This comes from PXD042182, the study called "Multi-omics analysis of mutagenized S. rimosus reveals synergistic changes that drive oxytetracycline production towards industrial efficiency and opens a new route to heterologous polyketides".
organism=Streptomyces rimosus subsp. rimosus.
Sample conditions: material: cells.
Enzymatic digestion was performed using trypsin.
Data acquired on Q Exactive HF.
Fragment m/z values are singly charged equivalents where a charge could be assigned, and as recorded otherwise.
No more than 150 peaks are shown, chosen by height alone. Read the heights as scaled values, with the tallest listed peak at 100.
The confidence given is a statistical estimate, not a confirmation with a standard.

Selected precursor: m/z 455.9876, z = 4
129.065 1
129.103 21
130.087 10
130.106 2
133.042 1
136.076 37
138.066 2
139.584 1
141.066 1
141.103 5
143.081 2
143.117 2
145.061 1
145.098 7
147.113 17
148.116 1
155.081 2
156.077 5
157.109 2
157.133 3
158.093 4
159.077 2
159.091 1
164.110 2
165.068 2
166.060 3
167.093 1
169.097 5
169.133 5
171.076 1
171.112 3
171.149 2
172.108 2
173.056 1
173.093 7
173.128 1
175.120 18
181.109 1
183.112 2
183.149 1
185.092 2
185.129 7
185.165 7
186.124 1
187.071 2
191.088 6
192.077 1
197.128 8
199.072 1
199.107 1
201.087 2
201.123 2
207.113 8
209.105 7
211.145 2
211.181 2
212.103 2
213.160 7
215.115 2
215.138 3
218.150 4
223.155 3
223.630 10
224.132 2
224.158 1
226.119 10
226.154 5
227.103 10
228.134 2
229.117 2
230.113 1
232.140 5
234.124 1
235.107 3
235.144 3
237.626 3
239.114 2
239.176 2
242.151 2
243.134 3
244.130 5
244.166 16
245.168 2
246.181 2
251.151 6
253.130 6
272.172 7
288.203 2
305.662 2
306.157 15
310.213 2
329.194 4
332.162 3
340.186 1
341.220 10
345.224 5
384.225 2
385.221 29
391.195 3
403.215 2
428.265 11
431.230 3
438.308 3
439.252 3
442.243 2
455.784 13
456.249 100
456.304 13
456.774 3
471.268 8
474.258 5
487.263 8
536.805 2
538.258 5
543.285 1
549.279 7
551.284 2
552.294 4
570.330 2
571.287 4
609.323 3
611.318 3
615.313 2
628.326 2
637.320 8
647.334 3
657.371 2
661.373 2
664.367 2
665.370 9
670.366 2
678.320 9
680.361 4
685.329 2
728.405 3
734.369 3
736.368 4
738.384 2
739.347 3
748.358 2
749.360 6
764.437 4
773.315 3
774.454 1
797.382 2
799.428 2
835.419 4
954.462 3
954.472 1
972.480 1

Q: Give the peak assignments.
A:
Y immonium: 136.076
y1-H2O: 129.103
y1: 147.113
y2: 244.166
b3: 306.157
y1-NH3: 130.087
b6: 637.320
a2: 141.103
y2-H2O: 226.154
b2: 169.097
b7: 736.368
y9: 835.419
y8: 734.369
y10-H2O: 954.462
internal-PAYV: 431.230
b5^2: 237.626
y7: 647.334
internal-PAY: 332.162
b4: 403.215
y2 13C: 245.168
y4-H2O: 384.225
y1-H2O 13C: 130.106
y10: 972.480
y1 13C: 148.116
y11^2: 543.285

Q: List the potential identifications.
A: {"PAHPAYVIHTSGSTGTPK": 0.99}